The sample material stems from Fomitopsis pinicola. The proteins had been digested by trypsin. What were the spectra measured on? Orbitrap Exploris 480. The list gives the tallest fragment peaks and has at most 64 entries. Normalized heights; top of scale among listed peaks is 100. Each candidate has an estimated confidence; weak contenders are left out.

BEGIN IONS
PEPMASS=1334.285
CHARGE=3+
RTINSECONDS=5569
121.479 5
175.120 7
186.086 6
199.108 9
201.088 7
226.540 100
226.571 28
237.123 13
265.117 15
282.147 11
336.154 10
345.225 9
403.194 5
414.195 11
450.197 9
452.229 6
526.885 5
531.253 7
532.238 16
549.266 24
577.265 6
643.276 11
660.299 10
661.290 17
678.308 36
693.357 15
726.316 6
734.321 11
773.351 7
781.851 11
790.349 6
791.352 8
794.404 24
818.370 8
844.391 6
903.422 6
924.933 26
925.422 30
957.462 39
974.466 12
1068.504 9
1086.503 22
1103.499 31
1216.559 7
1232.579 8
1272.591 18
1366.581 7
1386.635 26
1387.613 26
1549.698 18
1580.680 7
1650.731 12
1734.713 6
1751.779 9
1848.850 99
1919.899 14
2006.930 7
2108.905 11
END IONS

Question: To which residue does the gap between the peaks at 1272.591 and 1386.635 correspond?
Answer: Observed 114.044, residue mass 114.043, matched to asparagine (N).

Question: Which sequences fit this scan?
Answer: {"TYANVEPTSGASGMTLAEITSAPTTYNWEYTSSSSGLR": "confident, 99%"}

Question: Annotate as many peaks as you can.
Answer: 175.120 = y1+ | 345.225 = y3+ | 693.357 = y7+ | 794.404 = y8+ | 957.462 = y9+ | 1086.503 = y10+ | 1272.591 = y11+ | 1386.635 = y12+ | 1549.698 = y13+ | 1650.731 = y14+ | 1751.779 = y15+ | 1848.850 = y16+ | 924.933 = y16++ | 1919.899 = y17+ | 2006.930 = y18+ | 265.117 = b2+ | 336.154 = b3+ | 450.197 = b4+ | 549.266 = b5+ | 678.308 = b6+ | 1366.581 = b14+ | 1068.504 = y10-H2O+ | 531.253 = b5-H2O+ | 532.238 = b5-NH3+ | 660.299 = b6-H2O+ | 661.290 = b6-NH3+ | 237.123 = a2+ | 186.086 = internal-AN | 199.108 = internal-PT | 201.088 = internal-AE | 577.265 = internal-PTTYN

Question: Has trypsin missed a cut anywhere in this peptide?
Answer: The peptide contains none.